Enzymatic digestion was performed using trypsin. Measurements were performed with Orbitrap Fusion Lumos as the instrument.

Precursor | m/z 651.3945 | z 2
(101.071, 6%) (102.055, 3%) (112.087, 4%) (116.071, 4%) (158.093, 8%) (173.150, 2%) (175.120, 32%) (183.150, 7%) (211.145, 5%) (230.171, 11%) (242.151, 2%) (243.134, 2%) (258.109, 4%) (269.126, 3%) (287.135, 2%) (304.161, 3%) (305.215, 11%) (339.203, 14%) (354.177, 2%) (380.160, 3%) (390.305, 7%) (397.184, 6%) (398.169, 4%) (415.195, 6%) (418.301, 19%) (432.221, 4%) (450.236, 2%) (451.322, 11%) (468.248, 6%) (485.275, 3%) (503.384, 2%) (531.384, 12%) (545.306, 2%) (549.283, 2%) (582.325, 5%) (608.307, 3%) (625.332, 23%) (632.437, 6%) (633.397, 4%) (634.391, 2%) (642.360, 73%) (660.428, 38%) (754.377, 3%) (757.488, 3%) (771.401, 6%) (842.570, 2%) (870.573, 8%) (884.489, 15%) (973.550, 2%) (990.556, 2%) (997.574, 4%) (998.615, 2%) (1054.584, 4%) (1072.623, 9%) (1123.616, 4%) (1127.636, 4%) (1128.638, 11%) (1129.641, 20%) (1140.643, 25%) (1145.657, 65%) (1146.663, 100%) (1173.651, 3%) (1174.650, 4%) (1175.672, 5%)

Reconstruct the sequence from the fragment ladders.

Converting the precursor at m/z 651.3945 (2+) to neutral mass gives 1300.774 Da.

Take water plus a proton (19.018) as the start and read the y series from the C-terminus:
y1 175.120: +156.102 = R
y2 304.161: +129.041 = E
y3 432.221: +128.060 = Q
y4 545.306: +113.085 = L/I
y5 642.360: +97.054 = P
y6 771.401: +129.041 = E
y7 884.489: +113.088 = L/I
How far from the last y ion to MH+? 417.29 = L/I with the terminal +304.21

b fragments, read from the N-terminus, starting with one proton (1.007):
b1 418.301: +417.294 = L/I with the terminal +304.21
b2 531.384: +113.083 = L/I
b3 660.428: +129.044 = E
b4 757.488: +97.060 = P
b5 870.573: +113.085 = L/I
b6 998.615: +128.042 = Q
Gap from the last b ion to MH+ - H2O: 285.16 = possibly E + R, or V + W (order not shown)

The peptide matched here is [TMTpro]-LLEPLQER; its mass is calculated as 1300.768 Da. Note that the steps do not separate L from I.

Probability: 99%
Matched peaks: y5 (642.360), b3 (660.428), y1 (175.120), y5-NH3 (625.332), b1 (418.301), y7 (884.489), internal PLQ (339.203), b2 (531.384), whole tag (305.215), y1-NH3 (158.093), b5 (870.573), internal PL-CO (183.150), a1 (390.305), y3-NH3 (415.195), internal EPLQ (468.248), imm. Q (101.071), y6 (771.401), a3 (632.437), internal PL (211.145), y3 (432.221), imm. R-NH3 (112.087), internal QE (258.109), b4 (757.488), y2 (304.161), y6-NH3 (754.377), imm. E (102.055), y4 (545.306), a2 (503.384), y2-NH3 (287.135), b6 (998.615), internal LQ (242.151), internal LE (243.134), a5 (842.570)